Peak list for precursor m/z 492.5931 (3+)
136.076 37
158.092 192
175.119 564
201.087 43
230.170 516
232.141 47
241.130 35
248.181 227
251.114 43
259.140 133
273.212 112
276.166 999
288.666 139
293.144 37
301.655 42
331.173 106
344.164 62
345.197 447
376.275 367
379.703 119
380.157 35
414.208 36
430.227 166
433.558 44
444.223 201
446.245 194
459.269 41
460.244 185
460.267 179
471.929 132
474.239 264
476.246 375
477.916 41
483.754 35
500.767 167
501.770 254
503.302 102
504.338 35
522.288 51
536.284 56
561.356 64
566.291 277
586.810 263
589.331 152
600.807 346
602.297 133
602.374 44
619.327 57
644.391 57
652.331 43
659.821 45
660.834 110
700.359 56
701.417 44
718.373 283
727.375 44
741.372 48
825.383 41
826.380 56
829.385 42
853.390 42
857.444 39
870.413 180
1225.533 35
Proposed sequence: (+229.16)-DEQREIAETR (99%)
Modifications: a TMT 6/10/11-plex tag on the N-terminus; Molecular formula: C57[13C]4H103N18[15N]O23; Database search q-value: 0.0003; Protein match: N(6)-adenosine-methyltransferase non-catalytic subunit METTL14 (METTL14, Q9HCE5); Position in protein: 39-48; Protein's organism: Homo sapiens; Precursor neutral mass: 1474.757 Da
Peak identities:
136.076 37 n/a
158.092 192 y1-NH3
175.119 564 y1
201.087 43 int. AE
230.170 516 intact tag
232.141 47 n/a
241.130 35 n/a
248.181 227 n/a
251.114 43 n/a
259.140 133 y2-NH3
273.212 112 n/a
276.166 999 y2
288.666 139 n/a
293.144 37 n/a
301.655 42 n/a
331.173 106 n/a
344.164 62 n/a
345.197 447 b1
376.275 367 n/a
379.703 119 b4 2+
380.157 35 n/a
414.208 36 int. EQR
430.227 166 n/a
433.558 44 n/a
444.223 201 b5 2+
446.245 194 a2
459.269 41 n/a
460.244 185 n/a
460.267 179 n/a
471.929 132 n/a
474.239 264 b2
476.246 375 y4
477.916 41 n/a
483.754 35 n/a
500.767 167 b6 2+
501.770 254 y8 2+
503.302 102 n/a
504.338 35 n/a
522.288 51 n/a
536.284 56 b7 2+
561.356 64 n/a
566.291 277 y9 2+
586.810 263 n/a
589.331 152 y5
600.807 346 b8 2+
602.297 133 b3
602.374 44 n/a
619.327 57 n/a
644.391 57 n/a
652.331 43 n/a
659.821 45 n/a
660.834 110 n/a
700.359 56 y6-H2O
701.417 44 n/a
718.373 283 y6
727.375 44 n/a
741.372 48 b4-NH3
825.383 41 n/a
826.380 56 n/a
829.385 42 n/a
853.390 42 n/a
857.444 39 y7-NH3
870.413 180 b5-NH3
1225.533 35 n/a

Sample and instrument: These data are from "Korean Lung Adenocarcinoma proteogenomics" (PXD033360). Source species: Homo sapiens. Recorded for this sample: material: lung tissue; clinical group: never-smoker lung adenocarcinoma without EGFR or ALK alteration; extract: tryptic peptides, high-pH reversed-phase fraction, global proteome; fraction: 12. The protease used was trypsin. Acquisition: HCD on Q Exactive.